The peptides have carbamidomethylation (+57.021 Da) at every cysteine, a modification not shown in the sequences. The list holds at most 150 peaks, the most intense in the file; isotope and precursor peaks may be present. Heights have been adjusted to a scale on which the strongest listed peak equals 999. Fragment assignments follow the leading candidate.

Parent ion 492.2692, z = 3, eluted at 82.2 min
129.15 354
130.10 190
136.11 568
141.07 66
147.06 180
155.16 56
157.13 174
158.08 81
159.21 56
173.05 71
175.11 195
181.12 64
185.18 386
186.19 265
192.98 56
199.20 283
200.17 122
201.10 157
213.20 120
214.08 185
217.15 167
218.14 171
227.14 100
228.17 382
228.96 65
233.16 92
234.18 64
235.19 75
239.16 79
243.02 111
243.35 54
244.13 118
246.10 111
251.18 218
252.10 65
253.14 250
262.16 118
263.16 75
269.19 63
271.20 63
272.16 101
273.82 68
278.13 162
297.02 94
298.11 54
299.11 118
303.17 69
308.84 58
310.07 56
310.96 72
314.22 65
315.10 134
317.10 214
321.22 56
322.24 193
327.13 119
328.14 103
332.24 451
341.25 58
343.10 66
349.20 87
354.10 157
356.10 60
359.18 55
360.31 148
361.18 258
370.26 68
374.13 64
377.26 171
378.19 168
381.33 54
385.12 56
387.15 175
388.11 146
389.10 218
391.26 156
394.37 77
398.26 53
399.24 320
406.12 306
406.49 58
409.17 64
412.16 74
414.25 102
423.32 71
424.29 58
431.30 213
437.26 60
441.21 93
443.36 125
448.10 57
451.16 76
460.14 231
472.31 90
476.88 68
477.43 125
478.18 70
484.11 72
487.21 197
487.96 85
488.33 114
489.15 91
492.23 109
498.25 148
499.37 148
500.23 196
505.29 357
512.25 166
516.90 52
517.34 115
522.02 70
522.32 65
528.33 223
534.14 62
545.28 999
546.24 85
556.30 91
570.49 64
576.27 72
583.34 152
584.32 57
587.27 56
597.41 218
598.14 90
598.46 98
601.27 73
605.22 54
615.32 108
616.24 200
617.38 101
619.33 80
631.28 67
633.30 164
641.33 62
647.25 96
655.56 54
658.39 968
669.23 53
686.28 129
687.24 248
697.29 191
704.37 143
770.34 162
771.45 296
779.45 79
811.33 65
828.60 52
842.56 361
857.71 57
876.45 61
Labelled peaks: 147.06 -> y1 +K | 218.14 -> y2 +A | 332.24 -> y3 +N | 431.30 -> y4 +V | 545.28 -> y5 +N | 658.39 -> y6 +I | 771.45 -> y7 +L | 842.56 -> y8 +A | 406.12 -> b4 | 505.29 -> b5 +V | 633.30 -> b6 +Q | 704.37 -> b7 +A | 129.15 -> y1-H2O | 314.22 -> y3-H2O | 414.25 -> y4-NH3 | 528.33 -> y5-NH3 | 615.32 -> b6-H2O | 136.11 -> imm Y | 546.24 -> y5 M+1
Proposed sequence: QGGYVQALINVNAK
How sure: confident, 99%
PTMs: none; Formula: C65H107N19O20; Calculated monoisotopic mass: 1473.7940 Da; Matched intensity: 29%; Bond coverage: 10 of 13; Observed mass: 1473.786 Da

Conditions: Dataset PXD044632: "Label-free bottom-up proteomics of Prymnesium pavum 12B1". In terms of species, the sample is from Prymnesium parvum. Experimental condition: strain: 12B1; material: lyophilized cell pellet; extract: tryptic peptides (urea/SDS lysate). The protease here was trypsin. Recorded with HCD fragmentation (instrument: Orbitrap Fusion). Low-resolution MS/MS; allow 0.5 m/z on fragment masses.